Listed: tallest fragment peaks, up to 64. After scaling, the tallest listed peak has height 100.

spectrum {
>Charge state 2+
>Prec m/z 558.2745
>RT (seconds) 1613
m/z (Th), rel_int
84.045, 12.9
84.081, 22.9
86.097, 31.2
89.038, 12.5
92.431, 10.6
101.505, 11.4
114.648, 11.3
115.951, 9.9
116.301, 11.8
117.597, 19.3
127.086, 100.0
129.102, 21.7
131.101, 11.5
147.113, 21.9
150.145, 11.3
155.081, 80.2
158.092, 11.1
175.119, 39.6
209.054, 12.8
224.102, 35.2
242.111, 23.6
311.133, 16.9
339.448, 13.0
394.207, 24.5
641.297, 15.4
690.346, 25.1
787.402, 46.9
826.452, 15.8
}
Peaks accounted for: 147.11 -> y1, 690.35 -> y6, 787.40 -> y7, 394.21 -> y7(2+), 155.08 -> b2, 242.11 -> b3, 129.10 -> y1-18, 224.10 -> b3-18, 311.13 -> b4-18, 127.09 -> a2, 641.30 -> PSGNWV internal, 84.08 -> Imm-K-17
Peptide: GPSSPSGNWVK (prob. 0.99)
Chemical formula: C49H74N14O16; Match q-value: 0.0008; Protein: Uncharacterized protein (NITMOv2_2883, A0A0K2GEK4); Protein's organism: Nitrospira moscoviensis; Neutral mass: 1114.534 Da; Stretches of unproven order: G1-P2, S6-V10

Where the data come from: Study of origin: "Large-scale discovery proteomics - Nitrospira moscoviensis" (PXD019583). Species of origin: Nitrospira moscoviensis. Experimental condition: run type: fraction series; strain: M-1; genome: NZ_CP011801.1; material: cells; medium: NOB mineral salts medium with nitrite; setting: membrane bioreactor, steady state; extract: soluble protein fraction, high pH reversed-phase fractionated; fraction: high pH fraction 8. The proteins had been digested by trypsin. MS instrument: Q Exactive.